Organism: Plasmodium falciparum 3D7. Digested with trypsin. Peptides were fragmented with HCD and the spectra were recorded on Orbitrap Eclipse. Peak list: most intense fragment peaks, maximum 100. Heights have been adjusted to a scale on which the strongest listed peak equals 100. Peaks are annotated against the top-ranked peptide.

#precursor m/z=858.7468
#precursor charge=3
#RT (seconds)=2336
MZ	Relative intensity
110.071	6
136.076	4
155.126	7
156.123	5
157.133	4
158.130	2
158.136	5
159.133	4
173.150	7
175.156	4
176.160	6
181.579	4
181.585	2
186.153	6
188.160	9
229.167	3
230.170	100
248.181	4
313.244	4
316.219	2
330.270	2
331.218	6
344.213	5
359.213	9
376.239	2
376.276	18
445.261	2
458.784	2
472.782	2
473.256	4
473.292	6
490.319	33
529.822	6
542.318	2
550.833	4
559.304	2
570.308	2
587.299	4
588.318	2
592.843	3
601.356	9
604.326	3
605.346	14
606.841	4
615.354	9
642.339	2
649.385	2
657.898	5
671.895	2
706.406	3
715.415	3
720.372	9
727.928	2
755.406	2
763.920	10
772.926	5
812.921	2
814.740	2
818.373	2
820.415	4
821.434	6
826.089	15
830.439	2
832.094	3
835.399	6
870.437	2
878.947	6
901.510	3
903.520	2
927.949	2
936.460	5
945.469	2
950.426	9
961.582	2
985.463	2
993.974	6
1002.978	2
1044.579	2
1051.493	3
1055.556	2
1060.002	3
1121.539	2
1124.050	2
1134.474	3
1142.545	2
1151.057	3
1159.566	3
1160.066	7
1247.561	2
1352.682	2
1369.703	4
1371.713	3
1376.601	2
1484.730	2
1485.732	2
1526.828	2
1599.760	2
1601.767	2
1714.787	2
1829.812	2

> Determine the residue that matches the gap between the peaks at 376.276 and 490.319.
Observed difference: 114.043. Matching residue: asparagine (N). Residue mass: 114.043.

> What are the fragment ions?
376.28 -> y1 +K[+229.1629] | 490.32 -> y2 +N | 605.35 -> y3 +D | 720.37 -> y4 +D | 835.40 -> y5 +D | 950.43 -> y6 +D | 1051.49 -> y13^2 | 359.21 -> b1 +[+229.1629]-E | 473.26 -> b2 +N | 587.30 -> b3 +N | 472.78 -> b4^2 +K[+229.1629] | 550.83 -> b5^2 +R | 615.35 -> b6^2 +E | 671.90 -> b7^2 +I | 473.29 -> y2-NH3 | 588.32 -> y3-NH3 | 818.37 -> y5-NH3 | 1134.47 -> y8-H3PO4 | 1247.56 -> y9-H3PO4 | 1376.60 -> y10-H3PO4 | 542.32 -> b5-NH3^2 | 606.84 -> b6-NH3^2 | 706.41 -> b8-H3PO4^2 | 1526.83 -> b9-H3PO4 | 763.92 -> b9-H3PO4^2 | 821.43 -> b10-H3PO4^2 | 878.95 -> b11-H3PO4^2 | 936.46 -> b12-H3PO4^2 | 993.97 -> b13-H3PO4^2 | 331.22 -> a1 | 445.26 -> a2 | 559.30 -> a3 | 826.09 -> precursor-H3PO4^3 | 230.17 -> whole tag

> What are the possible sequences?
[+229.1629]-ENNK[+229.1629]REIS[+79.9663]DDDDDNK[+229.1629]
Estimated probability: 0.99

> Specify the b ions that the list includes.
b1, b2, b3, b4, b5, b6 and b7.

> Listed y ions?
y1, y2, y3, y4, y5, y6 and y13.